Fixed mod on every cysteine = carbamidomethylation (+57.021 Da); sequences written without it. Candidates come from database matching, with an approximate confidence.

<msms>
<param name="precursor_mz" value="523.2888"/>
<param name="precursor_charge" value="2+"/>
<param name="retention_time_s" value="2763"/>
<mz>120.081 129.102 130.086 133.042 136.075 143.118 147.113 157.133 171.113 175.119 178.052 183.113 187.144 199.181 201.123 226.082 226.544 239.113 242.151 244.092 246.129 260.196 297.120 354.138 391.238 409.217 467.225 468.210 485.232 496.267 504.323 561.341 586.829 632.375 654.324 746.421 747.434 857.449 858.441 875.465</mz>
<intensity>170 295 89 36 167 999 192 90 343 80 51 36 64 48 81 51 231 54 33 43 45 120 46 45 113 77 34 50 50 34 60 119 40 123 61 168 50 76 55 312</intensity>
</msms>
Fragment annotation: 147.113 y1 +K; 260.196 y2 +L; 391.238 y3 +M; 504.323 y4 +L; 561.341 y5 +G; 632.375 y6 +A; 746.421 y7 +N; 875.465 y8 +E; 171.113 b2 +AV; 485.232 b5 +ENA; 129.102 y1-H2O; 130.086 y1-NH3; 857.449 y8-H2O; 858.441 y8-NH3; 467.225 b5-H2O; 468.210 b5-NH3; 143.118 a2; 226.082 int(EN-H2O); 242.151 int(AGL); 244.092 int(EN)
Shortlist:
1) AVENAGLMLK	high
Modified residues: none
Precursor mass error: -0.7 ppm
Share of listed intensity explained: 69%
Backbone bonds with an ion: 8 of 9
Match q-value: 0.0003

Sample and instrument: The origin of the sample is Fervidobacterium pennivorans DSM 9078. The sample: strain: DSM 9078; genome: CP003260. Digestion protease: trypsin. Acquisition instrument: Orbitrap Exploris 480.